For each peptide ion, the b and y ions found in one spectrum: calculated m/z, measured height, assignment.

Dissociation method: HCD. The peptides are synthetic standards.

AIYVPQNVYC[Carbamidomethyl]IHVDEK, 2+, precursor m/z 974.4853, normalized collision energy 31
147.1128 20 y(1)
185.1284 320 b(2)
276.1554 80 y(2)
348.1918 999 b(3)
391.1823 120 y(3)
447.2602 50 b(4)
490.2508 70 y(4)
627.3097 230 y(5)
702.8325 30 y(11)^2
740.3937 70 y(6)
751.3588 599 y(12)^2
800.8931 90 y(13)^2
900.4244 130 y(7)
1063.4877 260 y(8)
1162.5562 90 y(9)
1276.5990 170 y(10)
1404.6576 20 y(11)
1501.7104 879 y(12)

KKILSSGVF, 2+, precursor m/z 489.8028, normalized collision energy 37
166.0863 999 y(1)
257.1972 110 b(2)
265.1547 60 y(2)
357.7291 20 b(7)^2
370.2813 110 b(3)
483.3653 90 b(4)
570.3973 50 b(5)
657.4294 50 b(6)
714.4509 360 b(7)
813.5193 170 b(8)

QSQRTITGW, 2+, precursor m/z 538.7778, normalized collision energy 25
205.0972 999 y(1)
216.0979 38 b(2)
262.1186 999 y(2)
357.6983 38 b(6)^2
363.1663 461 y(3)
408.2221 77 b(7)^2
436.7329 115 b(8)^2
476.2504 19 y(4)
500.2576 58 b(4)
601.3052 58 b(5)
714.3893 500 b(6)
733.3992 115 y(6)
815.4370 442 b(7)
948.4897 115 y(8)